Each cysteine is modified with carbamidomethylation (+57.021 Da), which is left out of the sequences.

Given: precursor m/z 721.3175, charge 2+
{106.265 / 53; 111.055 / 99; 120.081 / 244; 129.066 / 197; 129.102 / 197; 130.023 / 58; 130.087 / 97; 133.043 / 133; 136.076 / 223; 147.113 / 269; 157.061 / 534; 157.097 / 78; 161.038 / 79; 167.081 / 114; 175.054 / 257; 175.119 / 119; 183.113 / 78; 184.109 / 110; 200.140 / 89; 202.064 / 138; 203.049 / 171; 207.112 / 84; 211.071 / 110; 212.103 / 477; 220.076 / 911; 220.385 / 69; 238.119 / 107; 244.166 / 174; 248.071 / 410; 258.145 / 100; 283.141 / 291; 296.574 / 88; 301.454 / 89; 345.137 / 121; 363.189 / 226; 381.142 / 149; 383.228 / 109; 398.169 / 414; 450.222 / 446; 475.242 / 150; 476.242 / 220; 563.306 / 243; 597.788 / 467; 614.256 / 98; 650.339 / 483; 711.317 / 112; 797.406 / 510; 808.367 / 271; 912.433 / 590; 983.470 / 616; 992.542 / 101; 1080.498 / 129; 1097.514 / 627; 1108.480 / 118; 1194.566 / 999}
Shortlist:
  CSPNADFSLSSEK [99%]
Mods: only the fixed ones | Explained intensity: 67% | Bond coverage: 10 of 12 | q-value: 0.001 | Taxon: Zalophus californianus | Cleavage: one end was not made by the enzyme | Order taken from the database: C1-S2, S11-E12
Ions assigned: 120.081 immonium F, 129.102 y1-H2O, 130.087 y1-NH3, 133.043 a1, 147.113 y1, 184.109 int PN-CO, 212.103 int PN, 220.076 a2, 248.071 b2, 258.145 y2-H2O, 283.141 int PNA, 363.189 y3, 398.169 int PNAD, 450.222 y4, 563.306 y5, 597.788 y11++, 650.339 y6, 797.406 y7, 912.433 y8, 983.470 y9, 1080.498 y10-NH3, 1097.514 y10, 1194.566 y11

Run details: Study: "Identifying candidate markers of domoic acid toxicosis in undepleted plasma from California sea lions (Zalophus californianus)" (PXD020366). The origin of the sample is Zalophus californianus. Sample details: material: plasma, undepleted. The digest was prepared with trypsin. MS instrument: Orbitrap Fusion Lumos.